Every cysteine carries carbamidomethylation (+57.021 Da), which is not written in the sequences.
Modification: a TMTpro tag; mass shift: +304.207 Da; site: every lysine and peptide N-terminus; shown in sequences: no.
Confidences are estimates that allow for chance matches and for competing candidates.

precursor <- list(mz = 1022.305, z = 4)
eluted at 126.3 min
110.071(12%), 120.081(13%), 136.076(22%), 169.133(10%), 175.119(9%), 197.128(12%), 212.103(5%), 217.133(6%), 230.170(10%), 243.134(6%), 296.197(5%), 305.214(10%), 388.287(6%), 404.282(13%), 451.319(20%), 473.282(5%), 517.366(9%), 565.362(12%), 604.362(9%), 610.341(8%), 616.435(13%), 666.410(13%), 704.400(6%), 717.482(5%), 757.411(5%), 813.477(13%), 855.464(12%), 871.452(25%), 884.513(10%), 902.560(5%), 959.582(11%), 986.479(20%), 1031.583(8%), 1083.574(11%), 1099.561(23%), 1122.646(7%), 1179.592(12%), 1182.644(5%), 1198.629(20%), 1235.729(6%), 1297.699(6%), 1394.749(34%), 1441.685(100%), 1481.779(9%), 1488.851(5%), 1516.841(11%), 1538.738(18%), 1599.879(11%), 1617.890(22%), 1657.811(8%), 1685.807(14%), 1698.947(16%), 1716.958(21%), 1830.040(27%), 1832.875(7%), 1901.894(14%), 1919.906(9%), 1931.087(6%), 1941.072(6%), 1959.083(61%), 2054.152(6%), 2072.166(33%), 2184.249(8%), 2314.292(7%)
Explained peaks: 175.12: y1; 473.28: y4; 610.34: y5; 757.41: y6; 871.45: y7; 986.48: y8; 1099.56: y9; 1198.63: y10; 1297.70: y11; 1394.75: y12; 1481.78: y13; 404.28: b1; 517.37: b2; 616.44: b3; 717.48: b4; 902.56: b7; 959.58: b8; 1122.65: b9; 1235.73: b10; 1516.84: b13; 1617.89: b14; 1716.96: b15; 1830.04: b16; 1959.08: b17; 2072.17: b18; 2314.29: b20; 1599.88: b14-H2O; 1698.95: b15-H2O; 1941.07: b17-H2O; 2054.15: b18-H2O; 1488.85: a13; 1931.09: a17; 169.13: PV-CO internal; 197.13: PV internal; 243.13: LE internal; 296.20: PVV internal; 110.07: H immonium; 120.08: F immonium; 136.08: Y immonium; 305.21: cleaved tag
Likeliest peptide: VLVTGGAGYIGSHTVLELLEAGYSPVVIDNFHNAIR (99%)
Elemental formula: C180[13C]7H294N46[15N]2O54
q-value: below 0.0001
Source protein: UDP-glucose 4-epimerase (Gale, Q8R059)
Residues: 4-39
Protein's organism: Mus musculus
Neutral mass: 4085.191 Da

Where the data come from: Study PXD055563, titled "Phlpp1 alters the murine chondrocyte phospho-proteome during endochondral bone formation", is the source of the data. Biological source: Mus musculus. Peptides were generated by digestion with trypsin. Instrument: Orbitrap Fusion Lumos.